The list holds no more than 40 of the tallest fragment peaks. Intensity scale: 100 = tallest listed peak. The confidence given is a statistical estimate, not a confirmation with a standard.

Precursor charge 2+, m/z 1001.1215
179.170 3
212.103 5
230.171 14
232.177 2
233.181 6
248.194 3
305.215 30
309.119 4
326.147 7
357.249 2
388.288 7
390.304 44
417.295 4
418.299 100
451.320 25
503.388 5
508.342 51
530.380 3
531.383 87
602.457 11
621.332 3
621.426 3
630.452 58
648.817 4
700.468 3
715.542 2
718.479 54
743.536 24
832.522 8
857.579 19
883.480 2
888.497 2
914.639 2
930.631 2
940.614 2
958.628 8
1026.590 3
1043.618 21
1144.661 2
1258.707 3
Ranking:
#1 [+304.2071]-ILVLNTPNNPLGK[+304.2071] [0.99]
Modifications: a TMTpro tag on the N-terminus and a TMTpro tag on K13
Formula: C79[13C]14H159N19[15N]4O24
Theoretical neutral mass: 2000.2279 Da
Error: +0.3 ppm
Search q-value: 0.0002
What each peak is:
b1 418.30
b2 531.38
b3 630.45
y4 718.48
y2 508.34
a1 390.30
cleaved tag 305.22
y1 451.32
b4 743.54
y7 1043.62
b5 857.58
a3 602.46
b6 958.63
y5 832.52
int. PNN 326.15
int. PN 212.10
a2 503.39
y7-17 1026.59
y9 1258.71
y4-18 700.47
y3 621.43
b6-18 940.61
y8 1144.66
a6 930.63
a4 715.54

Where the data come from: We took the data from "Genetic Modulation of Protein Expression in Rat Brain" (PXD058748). The sample was obtained from Rattus norvegicus. Sample details: material: whole brain. Digest: trypsin. Acquisition: HCD on Orbitrap Fusion.